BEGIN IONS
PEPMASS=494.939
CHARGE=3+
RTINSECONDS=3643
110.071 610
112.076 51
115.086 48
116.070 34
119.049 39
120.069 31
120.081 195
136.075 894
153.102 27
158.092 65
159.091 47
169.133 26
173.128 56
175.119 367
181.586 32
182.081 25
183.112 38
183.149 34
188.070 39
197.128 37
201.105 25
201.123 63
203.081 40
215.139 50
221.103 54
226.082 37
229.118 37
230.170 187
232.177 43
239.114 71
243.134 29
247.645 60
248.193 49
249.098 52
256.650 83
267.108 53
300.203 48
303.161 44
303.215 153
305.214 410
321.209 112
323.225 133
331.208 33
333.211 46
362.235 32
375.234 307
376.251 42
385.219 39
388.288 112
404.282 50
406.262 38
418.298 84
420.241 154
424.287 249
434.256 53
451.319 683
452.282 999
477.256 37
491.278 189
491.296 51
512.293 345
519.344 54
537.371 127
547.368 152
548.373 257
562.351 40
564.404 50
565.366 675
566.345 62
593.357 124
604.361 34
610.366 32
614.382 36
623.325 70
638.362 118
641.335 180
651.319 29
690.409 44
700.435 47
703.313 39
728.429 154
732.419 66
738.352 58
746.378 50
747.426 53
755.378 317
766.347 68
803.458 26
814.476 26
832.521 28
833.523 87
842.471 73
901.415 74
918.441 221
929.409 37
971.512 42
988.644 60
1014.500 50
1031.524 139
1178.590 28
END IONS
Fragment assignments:
110.071,Imm-H
120.081,Imm-F
136.075,Imm-Y
158.092,y1-NH3
173.128,internal TV-CO
175.119,y1
183.112,internal TV-H2O
201.123,internal TV
221.103,internal HT-H2O
239.114,internal HT
247.645,y4-H2O^2
249.098,internal EH-H2O
256.650,y4^2
267.108,internal EH
305.214,whole tag
375.234,y3
424.287,a1
452.282,b1
512.293,y4
537.371,a2
565.366,b2
623.325,y5-H2O
641.335,y5
700.435,a3
728.429,b3
738.352,y6-NH3
755.378,y6
814.476,a4
842.471,b4
901.415,y7-NH3
918.441,y7
971.512,b5
1014.500,y8-NH3
1031.524,y8
Leading candidate: [TMTpro]-FLYNEHTVR
Reliability: 99%
Mods: a TMTpro tag on the N-terminus
Formula: C62[13C]7H104N16[15N]2O18
Monoisotopic mass: 1481.7952 Da
Bond coverage: 7 of 8
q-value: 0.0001
Protein: Isoleucine--tRNA ligase, cytoplasmic (Iars1, Q8BU30)
Organism: Mus musculus
Residues whose order the peaks leave open: T7-V8

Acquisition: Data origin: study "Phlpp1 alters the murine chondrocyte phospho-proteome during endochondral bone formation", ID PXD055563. Biological source: Mus musculus. Experimental condition: material: chondrocytes; extract: total protein (unenriched); fraction: 10. Peptides were generated by digestion with trypsin. MS/MS acquired on Orbitrap Fusion Lumos.